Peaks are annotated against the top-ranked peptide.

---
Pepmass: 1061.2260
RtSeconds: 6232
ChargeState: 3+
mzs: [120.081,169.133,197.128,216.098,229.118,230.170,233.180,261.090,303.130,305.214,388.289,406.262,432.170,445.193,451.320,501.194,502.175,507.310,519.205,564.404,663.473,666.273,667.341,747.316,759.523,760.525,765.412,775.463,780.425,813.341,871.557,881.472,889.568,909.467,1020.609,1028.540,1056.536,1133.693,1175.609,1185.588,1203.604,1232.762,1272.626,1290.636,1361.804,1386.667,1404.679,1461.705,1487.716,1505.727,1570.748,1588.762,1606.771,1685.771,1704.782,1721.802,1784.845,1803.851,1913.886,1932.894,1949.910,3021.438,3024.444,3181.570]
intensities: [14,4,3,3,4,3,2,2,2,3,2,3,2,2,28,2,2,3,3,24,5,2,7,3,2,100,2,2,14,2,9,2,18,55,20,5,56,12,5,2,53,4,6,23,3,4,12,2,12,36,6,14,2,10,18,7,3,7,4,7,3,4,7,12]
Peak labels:
120.08	F immonium
169.13	int(PV-CO)
197.13	int(PV)
216.10	int(NT)
229.12	int(VE)
261.09	int(ME)
303.13	int(SNT)
305.21	cleaved tag
406.26	b1
432.17	int(NTTD)
445.19	int(TDVE)
451.32	y1
507.31	b2
564.40	y2
663.47	y3
667.34	b3
760.53	y4
780.43	b4
871.56	y5-H2O
881.47	a5
889.57	y5
909.47	b5
1020.61	y6
1028.54	a6
1056.54	b6
1133.69	y7
1175.61	a7
1185.59	b7-H2O
1203.60	b7
1232.76	y8
1272.63	b8-H2O
1290.64	b8
1361.80	y9
1386.67	b9-H2O
1404.68	b9
1487.72	b10-H2O
1505.73	b10
1588.76	b11-H2O
1606.77	b11
1704.78	b12-NH3
1721.80	b12
1803.85	b13-NH3
1932.89	b14-NH3
1949.91	b14
Peptide: (+304.21)-TTC(+57.02)LEFFSNTTDVEVLMEPVLK(+304.21)
Match confidence: 99%
Molecular formula: C130[13C]14H231N27[15N]4O44S2 | Error: -0.7 ppm | Bonds covered: 21 of 21 | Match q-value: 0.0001 | From protein: Thymidine kinase 2, mitochondrial (Tk2, A6JXX0) | Precursor neutral mass: 3180.656 Da | Order not fixed by the main ion series: none

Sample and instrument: Sample: Rattus norvegicus. Sample conditions: material: hippocampus; time: aged (70 weeks old at start); tmt mix: ethanol gavage and water gavage rats; fraction: 3. Digest: trypsin. Source instrument: Q Exactive HF.